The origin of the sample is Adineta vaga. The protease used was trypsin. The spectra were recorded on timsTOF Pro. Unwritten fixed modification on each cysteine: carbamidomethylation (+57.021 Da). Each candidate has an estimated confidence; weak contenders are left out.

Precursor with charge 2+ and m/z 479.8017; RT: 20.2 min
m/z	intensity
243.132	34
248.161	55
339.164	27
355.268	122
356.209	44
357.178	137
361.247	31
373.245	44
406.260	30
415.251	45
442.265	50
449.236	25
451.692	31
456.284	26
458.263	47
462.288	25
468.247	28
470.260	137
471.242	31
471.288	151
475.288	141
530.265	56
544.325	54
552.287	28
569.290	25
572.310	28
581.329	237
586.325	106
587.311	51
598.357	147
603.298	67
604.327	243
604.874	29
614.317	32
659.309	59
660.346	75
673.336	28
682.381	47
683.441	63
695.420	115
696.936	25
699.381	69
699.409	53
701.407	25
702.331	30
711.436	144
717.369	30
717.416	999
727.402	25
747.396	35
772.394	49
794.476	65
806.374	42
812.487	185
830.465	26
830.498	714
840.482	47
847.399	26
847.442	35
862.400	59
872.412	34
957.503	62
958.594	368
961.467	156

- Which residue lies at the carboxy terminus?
  Lysine, written K.

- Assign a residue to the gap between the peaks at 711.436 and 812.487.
  Gap of 101.051 observed, consistent with residue mass 101.048 for threonine (T).

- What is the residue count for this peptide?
  Number of residues: 8.

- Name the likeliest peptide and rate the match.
  KLLENLTK, probability 99%

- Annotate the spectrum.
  {"243.132": "internal LE", "248.161": "y2", "339.164": "internal LEN-H2O", "355.268": "b3", "357.178": "internal LEN", "361.247": "y3", "458.263": "y4-NH3", "470.260": "internal LLEN", "471.288": "precursor-NH3++", "475.288": "y4", "581.329": "b5-NH3", "586.325": "y5-H2O", "587.311": "y5-NH3", "598.357": "b5", "604.327": "y5", "683.441": "a6", "699.409": "y6-H2O", "711.436": "b6", "717.416": "y6", "794.476": "b7-H2O", "812.487": "b7", "830.498": "y7", "958.594": "precursor"}

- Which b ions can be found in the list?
  b3, b5, b6 and b7.

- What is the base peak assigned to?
  m/z 717.416 represents y6, namely the last 6 residues (LENLTK), charge 1+.